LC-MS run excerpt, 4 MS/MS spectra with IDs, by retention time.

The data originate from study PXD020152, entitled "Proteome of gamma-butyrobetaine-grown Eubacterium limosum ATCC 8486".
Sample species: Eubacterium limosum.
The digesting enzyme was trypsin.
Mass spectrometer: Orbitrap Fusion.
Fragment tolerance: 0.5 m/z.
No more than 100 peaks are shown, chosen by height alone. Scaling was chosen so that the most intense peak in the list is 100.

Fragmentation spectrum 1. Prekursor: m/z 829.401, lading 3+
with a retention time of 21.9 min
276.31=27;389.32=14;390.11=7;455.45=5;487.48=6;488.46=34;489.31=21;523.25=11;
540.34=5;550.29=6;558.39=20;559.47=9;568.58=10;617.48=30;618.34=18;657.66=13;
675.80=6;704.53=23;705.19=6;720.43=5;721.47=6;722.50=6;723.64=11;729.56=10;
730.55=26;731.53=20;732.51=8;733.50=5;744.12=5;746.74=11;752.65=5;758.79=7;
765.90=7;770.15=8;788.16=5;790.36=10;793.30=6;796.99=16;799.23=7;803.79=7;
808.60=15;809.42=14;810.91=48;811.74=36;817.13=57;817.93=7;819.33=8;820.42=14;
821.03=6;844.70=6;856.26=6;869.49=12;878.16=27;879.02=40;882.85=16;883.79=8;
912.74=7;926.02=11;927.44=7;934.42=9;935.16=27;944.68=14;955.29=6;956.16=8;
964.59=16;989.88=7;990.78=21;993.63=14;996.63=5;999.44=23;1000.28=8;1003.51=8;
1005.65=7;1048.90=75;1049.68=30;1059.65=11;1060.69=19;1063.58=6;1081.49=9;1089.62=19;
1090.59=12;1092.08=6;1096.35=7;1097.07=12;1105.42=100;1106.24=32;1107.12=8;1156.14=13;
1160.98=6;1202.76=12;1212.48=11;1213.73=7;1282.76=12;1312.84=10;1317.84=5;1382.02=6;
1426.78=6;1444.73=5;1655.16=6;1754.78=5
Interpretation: EDAEIYN(+0.98)SASMTLDDVIEVITR via the M+1 peak (prob. 90%)
Protein's organism: Eubacterium limosum | Order not fixed by the main ion series: E1-I5, N7-A9, D15-V16
Peak assignments: y2 = 276.31 | y3 = 389.32 | y4 = 488.46 | b5-H2O = 540.34 | b5 = 558.39 | b5+i = 559.47 | y5 = 617.48 | b12(2+) = 657.66 | b6 = 721.47 | y6 = 730.55 | y13(2+) = 746.74 | b7-NH3 = 819.33 | b16-H2O(2+) = 869.49 | b17-H2O(2+) = 926.02 | b17(2+) = 935.16 | y8 = 944.68 | y17(2+) = 964.59 | b18-H2O(2+) = 990.78 | b18(2+) = 999.44 | b19(2+) = 1048.90 | y9 = 1059.65 | b10-H2O = 1063.58 | b10 = 1081.49 | b20(2+) = 1105.42 | b21(2+) = 1156.14 | b11 = 1212.48 | b13 = 1426.78

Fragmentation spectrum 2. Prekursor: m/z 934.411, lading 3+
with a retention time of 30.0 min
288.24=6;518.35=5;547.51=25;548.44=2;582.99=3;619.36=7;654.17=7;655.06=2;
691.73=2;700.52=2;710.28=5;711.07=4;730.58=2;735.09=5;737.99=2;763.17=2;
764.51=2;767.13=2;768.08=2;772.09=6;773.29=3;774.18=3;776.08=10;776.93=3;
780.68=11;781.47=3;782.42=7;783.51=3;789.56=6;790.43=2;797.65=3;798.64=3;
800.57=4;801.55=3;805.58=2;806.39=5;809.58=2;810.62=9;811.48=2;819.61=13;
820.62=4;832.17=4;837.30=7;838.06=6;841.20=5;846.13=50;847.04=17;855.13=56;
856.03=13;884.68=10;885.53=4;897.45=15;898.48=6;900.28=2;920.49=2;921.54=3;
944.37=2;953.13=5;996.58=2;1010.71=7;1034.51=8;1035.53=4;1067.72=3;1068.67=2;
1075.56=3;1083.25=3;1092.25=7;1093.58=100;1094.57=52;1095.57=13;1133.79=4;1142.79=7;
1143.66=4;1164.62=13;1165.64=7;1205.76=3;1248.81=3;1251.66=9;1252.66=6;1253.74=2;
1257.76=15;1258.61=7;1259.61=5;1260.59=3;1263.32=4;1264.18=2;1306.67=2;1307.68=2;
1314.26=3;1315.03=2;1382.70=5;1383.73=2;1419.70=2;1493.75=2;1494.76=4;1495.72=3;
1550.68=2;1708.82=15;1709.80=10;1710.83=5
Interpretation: LYDYIHDNPQC(+57.02)MSAPVDYTN(+0.98)DIR (prob. 95%)
Order not fixed by the main ion series: L1-Y2, Y4-I5, P9-Q10, N20-D21
Peak assignments: y2 = 288.24 | y4 = 518.35 | y9(2+) = 547.51 | y5 = 619.36 | y13(2+) = 772.09 | b12(2+) = 776.08 | y6 = 782.42 | y6+i = 783.51 | b6 = 805.58 | b13-H2O(2+) = 810.62 | b13(2+) = 819.61 | b14-H2O(2+) = 846.13 | b14(2+) = 855.13 | y15(2+) = 884.68 | y7 = 897.45 | y7+i = 898.48 | b7 = 920.49 | b16(2+) = 953.13 | y8 = 996.58 | b8 = 1034.51 | b8+i = 1035.53 | y18(2+) = 1067.72 | y9-H2O = 1075.56 | y9 = 1093.58 | y9+i = 1094.57 | y10 = 1164.62 | y10+i = 1165.64 | y20(2+) = 1205.76 | y11 = 1251.66 | y11+i = 1252.66 | b21(2+) = 1257.76 | y21(2+) = 1263.32 | b22(2+) = 1314.26 | y12 = 1382.70 | y12+i = 1383.73 | b11 = 1419.70 | b12 = 1550.68 | b14 = 1708.82 | b14+i = 1709.80

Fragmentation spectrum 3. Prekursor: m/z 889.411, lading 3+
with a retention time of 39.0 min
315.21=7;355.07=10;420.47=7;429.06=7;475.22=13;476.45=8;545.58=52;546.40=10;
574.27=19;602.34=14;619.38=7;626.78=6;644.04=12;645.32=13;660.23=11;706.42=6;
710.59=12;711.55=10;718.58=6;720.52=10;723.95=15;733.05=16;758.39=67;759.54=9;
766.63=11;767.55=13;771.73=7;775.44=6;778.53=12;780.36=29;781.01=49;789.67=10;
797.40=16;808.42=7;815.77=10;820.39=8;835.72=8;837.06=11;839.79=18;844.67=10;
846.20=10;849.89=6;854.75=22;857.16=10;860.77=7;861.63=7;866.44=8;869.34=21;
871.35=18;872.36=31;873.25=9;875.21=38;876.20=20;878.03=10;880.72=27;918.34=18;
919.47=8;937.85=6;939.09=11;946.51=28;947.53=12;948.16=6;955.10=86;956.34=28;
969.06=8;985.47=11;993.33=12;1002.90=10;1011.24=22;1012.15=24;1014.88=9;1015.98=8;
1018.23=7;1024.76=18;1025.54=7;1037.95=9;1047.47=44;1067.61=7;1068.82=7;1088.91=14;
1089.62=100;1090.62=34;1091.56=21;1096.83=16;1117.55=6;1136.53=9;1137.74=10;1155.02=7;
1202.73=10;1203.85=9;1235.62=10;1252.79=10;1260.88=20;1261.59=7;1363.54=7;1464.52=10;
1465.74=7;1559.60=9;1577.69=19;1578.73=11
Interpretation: GGAEC(+57.02)VALC(+57.02)DTN(+0.98)GGTLPMEIMEIVK (prob. 90%)
Order not fixed by the main ion series: G1-E4, D10-G14, P17-I20, M21-V24
Peak assignments: b4 = 315.21 | b5 = 475.22 | y9(2+) = 545.58 | b6 = 574.27 | y5 = 619.38 | b7 = 645.32 | b15-H2O(2+) = 723.95 | b15(2+) = 733.05 | b8 = 758.39 | b8+i = 759.54 | b16-H2O(2+) = 780.36 | b16(2+) = 789.67 | y15-H2O(2+) = 808.42 | y16(2+) = 875.21 | b9 = 918.34 | b9+i = 919.47 | y17(2+) = 955.10 | b20(2+) = 1024.76 | y19(2+) = 1047.47 | y9 = 1089.62 | y9+i = 1090.62 | y20(2+) = 1096.83 | y10 = 1202.73 | y10+i = 1203.85 | b24(2+) = 1260.88 | b14 = 1363.54 | b15 = 1464.52 | b16 = 1577.69 | b16+i = 1578.73

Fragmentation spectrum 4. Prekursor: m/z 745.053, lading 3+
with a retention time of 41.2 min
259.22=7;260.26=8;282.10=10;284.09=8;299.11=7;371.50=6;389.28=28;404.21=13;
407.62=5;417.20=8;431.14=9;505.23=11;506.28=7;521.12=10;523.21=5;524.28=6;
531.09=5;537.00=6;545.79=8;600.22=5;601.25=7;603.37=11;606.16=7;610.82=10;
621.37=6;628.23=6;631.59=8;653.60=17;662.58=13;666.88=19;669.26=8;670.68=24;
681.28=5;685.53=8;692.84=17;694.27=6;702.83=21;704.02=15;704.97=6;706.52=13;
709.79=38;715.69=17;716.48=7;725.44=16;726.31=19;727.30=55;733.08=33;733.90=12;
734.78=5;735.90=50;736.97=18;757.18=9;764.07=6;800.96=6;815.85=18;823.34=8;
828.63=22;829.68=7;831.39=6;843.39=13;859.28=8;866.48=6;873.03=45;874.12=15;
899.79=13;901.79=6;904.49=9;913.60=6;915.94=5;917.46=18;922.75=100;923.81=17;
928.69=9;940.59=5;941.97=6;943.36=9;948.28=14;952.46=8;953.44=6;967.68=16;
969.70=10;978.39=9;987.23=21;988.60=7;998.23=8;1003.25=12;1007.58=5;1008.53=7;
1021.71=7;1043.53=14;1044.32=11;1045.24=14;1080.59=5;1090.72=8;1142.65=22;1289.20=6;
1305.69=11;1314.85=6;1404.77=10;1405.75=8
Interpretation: NAIENGADEIDYVINIVELK via the M+1 peak (prob. 90%)
Order not fixed by the main ion series: N1-I3, E4-I10, I14-I16
Peak assignments: y2 = 260.26 | b3 = 299.11 | y3 = 389.28 | b5-H2O = 524.28 | y10(2+) = 603.37 | b12(2+) = 653.60 | b13(2+) = 702.83 | y6 or y12-H2O(2+) = 715.69 | y7 = 828.63 | y7+i = 829.68 | b16(2+) = 873.03 | b17-H2O(2+) = 913.60 | b17(2+) = 922.75 | y17(2+) = 967.68 | b18(2+) = 987.23 | b19(2+) = 1043.53 | y9 = 1090.72 | b11 = 1142.65 | b12 = 1305.69 | b13 = 1404.77 | b13+i = 1405.75